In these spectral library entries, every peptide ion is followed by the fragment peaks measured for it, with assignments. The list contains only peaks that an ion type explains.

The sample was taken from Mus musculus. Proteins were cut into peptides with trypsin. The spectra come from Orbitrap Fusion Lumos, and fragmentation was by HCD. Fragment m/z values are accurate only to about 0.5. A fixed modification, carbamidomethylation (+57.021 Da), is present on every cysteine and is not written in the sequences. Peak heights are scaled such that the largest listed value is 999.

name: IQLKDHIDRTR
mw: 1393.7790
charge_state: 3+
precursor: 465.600
ions:
  175.1: 88  # y1
  216.7: 84  # y3 2+
  225.2: 140  # b2-NH3
  242.1: 361  # b2
  258.2: 93  # y2-H2O
  276.2: 58  # y2
  399.4: 697  # y6 2+
  432.2: 300  # y3
  456.9: 382  # y7 2+
  521.0: 411  # y8 2+
  568.6: 252  # y9-H2O 2+
  577.3: 999  # y9 2+
  632.5: 332  # y10-H2O 2+
  641.5: 676  # y10 2+
  797.4: 31  # y6
  912.3: 20  # y7
  1119.5: 22  # b9
  1120.5: 11  # b9 M+1
Confidence: 0.99

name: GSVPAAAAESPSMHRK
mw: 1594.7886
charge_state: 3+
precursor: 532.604
ions:
  129.1: 115  # y1-H2O
  147.1: 53  # y1
  221.1: 141  # y3 2+
  226.1: 146  # b3-H2O
  451.8: 999  # y13 3+
  484.8: 68  # y14 3+
  592.8: 185  # y11 2+
  628.3: 126  # y12 2+
  677.0: 826  # y13 2+
  755.4: 68  # y6
  756.5: 31  # y6 M+1
  842.4: 45  # y7
  971.5: 29  # y8
  972.5: 18  # y8 M+1
  1042.5: 38  # y9
  1043.5: 23  # y9 M+1
  1113.5: 18  # y10
  1184.6: 17  # y11
  1185.7: 11  # y11 M+1
Confidence: 0.99

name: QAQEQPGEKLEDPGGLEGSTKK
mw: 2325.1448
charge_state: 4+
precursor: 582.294
ions:
  129.1: 124  # y1-H2O
  147.1: 51  # y1
  172.1: 42  # a2
  183.1: 68  # b2-NH3
  200.2: 65  # b2
  258.1: 77  # y2-NH3
  311.2: 144  # b3-NH3
  325.3: 48  # y6 2+
  381.8: 58  # y7 2+
  410.4: 51  # y8 2+
  440.2: 71  # b4-NH3
  487.3: 418  # y14 3+ or y10 2+
  578.1: 999  # p-H2O 4+
  649.4: 177  # y6
  661.2: 89  # y19-H2O 3+
  667.1: 99  # y19 3+
  668.5: 281  # b12-H2O 2+
  703.8: 103  # y20-H2O 3+
  709.9: 82  # y20 3+
  774.0: 162  # b15-H2O 2+
  819.4: 46  # y8
  823.1: 41  # y16 2+
  830.5: 35  # b16-H2O 2+
  871.6: 200  # y17 2+
  876.4: 53  # y9
  973.5: 43  # y10
  974.5: 21  # y10 M+1
Confidence: 0.99

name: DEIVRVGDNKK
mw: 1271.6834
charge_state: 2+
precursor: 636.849
ions:
  129.1: 459  # y1-H2O
  147.1: 305  # y1
  217.1: 84  # a2
  245.0: 138  # b2
  275.3: 56  # y2
  358.1: 89  # b3
  372.2: 30  # y3-NH3
  389.3: 268  # y3
  390.3: 37  # y3 M+1
  457.2: 26  # b4
  579.6: 394  # y10 2+
  628.0: 999  # p-H2O 2+
  712.5: 49  # b6
  752.4: 61  # b7-NH3
  769.4: 70  # b7
  816.5: 37  # y7
  884.4: 364  # b8
  885.4: 136  # b8 M+1
  915.5: 45  # y8
  998.4: 114  # b9
  999.5: 61  # b9 M+1
  1028.7: 39  # y9
  1029.5: 32  # y9 M+1
  1126.6: 297  # b10
  1127.6: 205  # b10 M+1
Confidence: 0.99

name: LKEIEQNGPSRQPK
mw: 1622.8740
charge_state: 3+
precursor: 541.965
ions:
  129.1: 933  # y1-H2O
  147.1: 99  # y1
  225.2: 170  # b2-NH3
  242.2: 182  # b2
  244.1: 96  # y2
  353.2: 44  # b3-H2O
  371.2: 123  # b3
  376.3: 50  # y7-H2O 2+
  385.4: 41  # y7 2+
  447.6: 189  # b8-H2O 2+
  504.5: 867  # y13 3+
  536.2: 816  # p-H2O 3+
  627.3: 208  # y11 2+ or b11 2+
  683.0: 260  # y12-H2O 2+
  691.8: 999  # y12 2+
  712.4: 71  # y6
  747.4: 122  # y13-NH3 2+ or y13-H2O 2+
  755.7: 178  # y13 2+
  883.4: 28  # y8
Confidence: 0.99

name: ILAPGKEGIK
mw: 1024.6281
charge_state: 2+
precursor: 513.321
ions:
  199.5: 651  # a2
  227.4: 889  # b2
  298.4: 262  # b3
  317.3: 41  # y3
  365.0: 618  # y7 2+
  400.5: 854  # y8 2+
  446.4: 35  # y4
  456.9: 153  # y9 2+
  631.5: 79  # y6
  632.4: 26  # y6 M+1
  710.5: 43  # y7-H2O
  728.5: 999  # y7
  729.4: 385  # y7 M+1
  781.4: 35  # y8-H2O
  799.5: 768  # y8
  800.4: 350  # y8 M+1
  912.5: 128  # y9
  913.5: 70  # y9 M+1
Confidence: 0.99